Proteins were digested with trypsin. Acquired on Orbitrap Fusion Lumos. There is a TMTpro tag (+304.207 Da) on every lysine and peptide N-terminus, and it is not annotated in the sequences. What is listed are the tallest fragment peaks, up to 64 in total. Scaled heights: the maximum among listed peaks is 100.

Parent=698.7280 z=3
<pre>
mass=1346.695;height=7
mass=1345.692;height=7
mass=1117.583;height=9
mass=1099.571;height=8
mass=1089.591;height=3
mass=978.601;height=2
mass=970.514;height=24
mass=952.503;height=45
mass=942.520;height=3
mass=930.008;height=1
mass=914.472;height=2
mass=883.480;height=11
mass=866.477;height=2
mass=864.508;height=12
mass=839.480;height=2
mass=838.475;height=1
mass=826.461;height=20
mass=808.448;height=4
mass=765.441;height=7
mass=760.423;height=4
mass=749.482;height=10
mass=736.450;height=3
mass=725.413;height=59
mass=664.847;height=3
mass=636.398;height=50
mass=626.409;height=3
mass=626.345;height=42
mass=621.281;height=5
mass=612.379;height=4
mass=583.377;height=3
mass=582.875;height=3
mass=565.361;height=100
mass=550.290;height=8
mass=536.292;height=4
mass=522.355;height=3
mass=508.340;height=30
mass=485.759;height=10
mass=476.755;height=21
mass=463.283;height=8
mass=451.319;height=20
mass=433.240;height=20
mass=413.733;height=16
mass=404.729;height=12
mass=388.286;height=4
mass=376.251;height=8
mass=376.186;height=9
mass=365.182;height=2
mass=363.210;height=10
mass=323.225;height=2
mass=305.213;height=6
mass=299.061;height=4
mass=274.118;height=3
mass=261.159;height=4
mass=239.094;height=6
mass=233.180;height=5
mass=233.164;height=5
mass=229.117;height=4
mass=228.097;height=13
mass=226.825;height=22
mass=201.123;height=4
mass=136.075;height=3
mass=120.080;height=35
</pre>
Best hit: ASYVTGSFIDLAGGK (99%)
Modified residues: only the fixed ones
Molecular formula: C83[13C]14H154N18[15N]4O28
Calculated monoisotopic mass: 2093.1654 Da
Precursor mass error: -1.5 ppm
Explained intensity: 72%
Backbone bonds with an ion: 14 of 14
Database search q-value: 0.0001
Precursor neutral mass: 2093.162 Da
Residues the ladder does not order: none
Fragment annotation: 120.08 (imm. F); 136.08 (imm. Y); 201.12 (VT internal); 229.12 (ID internal); 233.16 (FI-28 internal); 261.16 (FI internal); 305.21 (intact tag); 376.19 (FID internal); 376.25 (b1); 451.32 (y1); 463.28 (b2); 508.34 (y2); 565.36 (y3); 626.35 (b3); 636.40 (y4); 725.41 (b4); 749.48 (y5); 808.45 (b5-18); 826.46 (b5); 864.51 (y6); 883.48 (b6); 942.52 (a7); 952.50 (b7-18); 970.51 (b7); 1089.59 (a8); 1099.57 (b8-18); 1117.58 (b8); 1345.69 (b10); 1346.70 (b10 13C)